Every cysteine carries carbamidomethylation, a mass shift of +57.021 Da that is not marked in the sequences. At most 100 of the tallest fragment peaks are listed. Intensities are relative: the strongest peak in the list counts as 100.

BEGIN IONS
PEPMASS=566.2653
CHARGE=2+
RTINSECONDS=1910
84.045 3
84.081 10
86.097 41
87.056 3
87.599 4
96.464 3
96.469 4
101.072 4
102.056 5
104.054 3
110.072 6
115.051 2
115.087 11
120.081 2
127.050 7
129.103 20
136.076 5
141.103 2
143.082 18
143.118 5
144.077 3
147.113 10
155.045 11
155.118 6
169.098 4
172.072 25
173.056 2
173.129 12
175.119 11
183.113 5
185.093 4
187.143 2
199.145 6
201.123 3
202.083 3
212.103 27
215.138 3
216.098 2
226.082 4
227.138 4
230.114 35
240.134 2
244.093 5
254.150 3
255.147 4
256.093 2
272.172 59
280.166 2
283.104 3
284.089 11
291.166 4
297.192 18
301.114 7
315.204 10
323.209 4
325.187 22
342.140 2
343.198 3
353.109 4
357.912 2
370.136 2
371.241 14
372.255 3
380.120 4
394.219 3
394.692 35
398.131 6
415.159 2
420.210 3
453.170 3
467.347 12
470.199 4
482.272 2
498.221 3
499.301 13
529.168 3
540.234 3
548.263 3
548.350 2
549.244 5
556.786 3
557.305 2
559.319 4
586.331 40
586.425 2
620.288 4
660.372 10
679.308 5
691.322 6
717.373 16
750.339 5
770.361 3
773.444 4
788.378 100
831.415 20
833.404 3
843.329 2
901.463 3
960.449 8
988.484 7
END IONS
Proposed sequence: GNENMSQVPR, 0.99
PTMs: none
Elemental formula: C44H74N16O17S
Error: +1.9 ppm
Explained intensity: 34%
Backbone bonds with an ion: 8 of 9
Neutral mass: 1130.516 Da
Ions assigned: 272.17 y2, 586.33 y5, 172.07 b2, 325.19 internal-QVP, 831.42 y7, 717.37 y6, 371.24 y3, 499.30 y4, 284.09 b3-NH3, 175.12 y1, 155.05 b2-NH3, 960.45 y8, 301.11 b3, 398.13 b4-NH3, 102.06 E immonium, 255.15 y2-NH3, 101.07 Q immonium, 84.05 E-H2O immonium, 104.05 M immonium, 283.10 b3-H2O, 529.17 b5-NH3, 87.06 N immonium, 144.08 a2, 843.33 b8-NH3, 482.27 y4-NH3, 415.16 b4
Likely also present: AASIPAAEESGK, charge 2, m/z 565.79; its peaks: 143.08 b2, 147.11 y1, 230.11 b3, 291.17 y3, 343.20 b4, 420.21 y4, 620.29 y6, 691.32 y7, 788.38 y8, 901.46 y9

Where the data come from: The study covers Caenorhabditis briggsae and Pristionchus pacificus. Experimental condition: material: whole animals (gravid adults); genotype: wild type; treatment: IgG control (rabbit IgG); time: adult; extract: immunoprecipitation. Digest: trypsin. MS instrument: Q Exactive Plus | fragmentation: HCD.